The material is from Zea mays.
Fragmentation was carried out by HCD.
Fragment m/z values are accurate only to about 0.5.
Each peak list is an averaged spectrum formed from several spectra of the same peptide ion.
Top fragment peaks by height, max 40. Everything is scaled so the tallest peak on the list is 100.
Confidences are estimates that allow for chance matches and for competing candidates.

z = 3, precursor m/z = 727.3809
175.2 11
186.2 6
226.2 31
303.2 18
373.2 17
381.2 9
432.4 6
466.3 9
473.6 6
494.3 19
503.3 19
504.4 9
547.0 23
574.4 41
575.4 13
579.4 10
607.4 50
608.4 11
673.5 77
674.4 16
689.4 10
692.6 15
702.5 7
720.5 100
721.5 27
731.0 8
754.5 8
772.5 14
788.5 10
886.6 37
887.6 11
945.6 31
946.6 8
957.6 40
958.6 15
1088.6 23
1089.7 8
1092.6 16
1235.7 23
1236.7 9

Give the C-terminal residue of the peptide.
Arginine (R)

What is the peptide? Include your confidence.
* HGDALLLPQFMANVVAAEGAR, 99%

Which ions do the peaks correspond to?
ion	m/z
y1	175.2
y3	303.2
b4	381.2
y4	432.4
a5	466.3
b9 2+	473.6
b5	494.3
y5	503.3
b10 2+	547.0
y6	574.4
y6 isotope	575.4
a6	579.4
b6	607.4
b6 isotope	608.4
y7	673.5
y7 isotope	674.4
a7	692.6
b7-H2O	702.5
b7	720.5
b7 isotope	721.5
y14 2+	731.0
b14 2+ or y8-H2O	754.5
y8	772.5
y9	886.6
y9 isotope	887.6
b9	945.6
b9 isotope	946.6
y10	957.6
y10 isotope	958.6
y11	1088.6
y11 isotope	1089.7
b10	1092.6
y12	1235.7
y12 isotope	1236.7